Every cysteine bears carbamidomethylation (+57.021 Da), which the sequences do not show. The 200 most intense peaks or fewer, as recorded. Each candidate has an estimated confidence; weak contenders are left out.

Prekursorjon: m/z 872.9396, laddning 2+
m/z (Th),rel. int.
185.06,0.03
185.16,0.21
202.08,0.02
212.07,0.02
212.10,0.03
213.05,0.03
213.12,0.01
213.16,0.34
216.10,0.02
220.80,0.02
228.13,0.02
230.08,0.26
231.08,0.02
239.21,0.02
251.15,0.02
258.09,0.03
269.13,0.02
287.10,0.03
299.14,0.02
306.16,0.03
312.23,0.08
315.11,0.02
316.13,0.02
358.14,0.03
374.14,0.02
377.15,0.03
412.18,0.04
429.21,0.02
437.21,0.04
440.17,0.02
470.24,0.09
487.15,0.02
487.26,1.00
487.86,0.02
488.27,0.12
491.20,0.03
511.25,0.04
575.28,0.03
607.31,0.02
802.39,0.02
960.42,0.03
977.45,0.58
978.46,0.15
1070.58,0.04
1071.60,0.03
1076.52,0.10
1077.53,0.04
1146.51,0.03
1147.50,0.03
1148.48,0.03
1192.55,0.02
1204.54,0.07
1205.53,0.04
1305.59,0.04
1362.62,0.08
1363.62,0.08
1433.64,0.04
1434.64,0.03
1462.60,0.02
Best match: VLVAGNDVPFMDPNTR 90%
Theoretical neutral mass: 1743.8614 Da
Bond coverage: 7 of 15
Source protein: Carbamoyl phosphate synthase arginine-specific large chain (LMXM_16_0590, E9AQL8)
Protein's organism: Leishmania mexicana
Precursor neutral mass: 1743.865 Da
Order not fixed by the main ion series: V1-L2, N6-D7, P9-D12, P13-R16
Annotated peaks:
- 185.16: a2
- 202.08: int(ND-CO)
- 212.10: int(PN)
- 213.16: b2
- 216.10: int(NT)
- 228.13: int(VAG)
- 230.08: int(ND)
- 231.08: int(ND) iso1
- 287.10: int(GND)
- 312.23: b3
- 358.14: int(AGND)
- 470.24: y4-NH3
- 487.26: y4
- 488.27: y4 iso1
- 491.20: int(PFMD)
- 960.42: y8-NH3
- 977.45: y8
- 978.46: y8 iso1
- 1076.52: y9
- 1305.59: y11
- 1362.62: y12
- 1363.62: y12 iso1
- 1433.64: y13
- 1434.64: y13 iso1

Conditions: Biological source: Leishmania mexicana MHOM/GT/2001/U1103. Experimental condition: strain: MHOM/GT/2001/U1103 Cas9 T7; material: flagellar skeletons (axonemes) of promastigotes; genotype: parental (Cas9 T7); extract: detergent- and salt-insoluble flagellar skeleton fraction. For digestion, trypsin was used. The instrument was Q Exactive, and the fragmentation method was HCD.